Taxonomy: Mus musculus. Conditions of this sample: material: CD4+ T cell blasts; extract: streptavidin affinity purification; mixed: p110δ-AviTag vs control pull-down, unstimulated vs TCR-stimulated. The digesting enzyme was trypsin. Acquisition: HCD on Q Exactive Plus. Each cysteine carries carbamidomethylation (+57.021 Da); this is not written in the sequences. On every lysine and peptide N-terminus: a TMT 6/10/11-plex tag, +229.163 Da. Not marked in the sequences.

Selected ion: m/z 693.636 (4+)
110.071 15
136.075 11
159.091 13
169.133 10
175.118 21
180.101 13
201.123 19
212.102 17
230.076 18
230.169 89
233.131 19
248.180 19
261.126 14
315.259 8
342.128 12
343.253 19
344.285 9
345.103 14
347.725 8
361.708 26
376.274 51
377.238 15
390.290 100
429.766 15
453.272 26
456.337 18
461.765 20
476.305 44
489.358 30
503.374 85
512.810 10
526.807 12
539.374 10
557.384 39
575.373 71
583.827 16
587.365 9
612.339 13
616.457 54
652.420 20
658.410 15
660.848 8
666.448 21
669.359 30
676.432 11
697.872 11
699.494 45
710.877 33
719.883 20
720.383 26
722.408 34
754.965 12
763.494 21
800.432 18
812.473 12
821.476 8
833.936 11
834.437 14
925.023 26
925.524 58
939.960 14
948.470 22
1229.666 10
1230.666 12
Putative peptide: FVVM(ox)VTPEDLKAN(deam)AEYIK
Match probability: 0.90
Monoisotopic mass: 2770.5435 Da
Intensity explained: 31%
Backbone bonds with an ion: 10 of 17
Stretches of unproven order: P7-E8, D9-E15
Fragment assignments:
110.071 15 ?
136.075 11 imm Y
159.091 13 ?
169.133 10 ?
175.118 21 ?
180.101 13 ?
201.123 19 ?
212.102 17 ?
230.076 18 ?
230.169 89 whole tag
233.131 19 ?
248.180 19 ?
261.126 14 ?
315.259 8 ?
342.128 12 PED internal
343.253 19 ?
344.285 9 ?
345.103 14 ?
347.725 8 ?
361.708 26 ?
376.274 51 y1
377.238 15 b1
390.290 100 ?
429.766 15 ?
453.272 26 ?
456.337 18 ?
461.765 20 ?
476.305 44 b2
489.358 30 y2
503.374 85 ?
512.810 10 ?
526.807 12 ?
539.374 10 ?
557.384 39 ?
575.373 71 b3
583.827 16 ?
587.365 9 ?
612.339 13 ?
616.457 54 ?
652.420 20 y3
658.410 15 b4-64
660.848 8 ?
666.448 21 ?
669.359 30 ?
676.432 11 ?
697.872 11 ?
699.494 45 ?
710.877 33 ?
719.883 20 ?
720.383 26 ?
722.408 34 b4
754.965 12 ?
763.494 21 ?
800.432 18 ?
812.473 12 y10^2+
821.476 8 b5
833.936 11 ?
834.437 14 ?
925.023 26 ?
925.524 58 y12^2+
939.960 14 ?
948.470 22 ?
1229.666 10 ?
1230.666 12 ?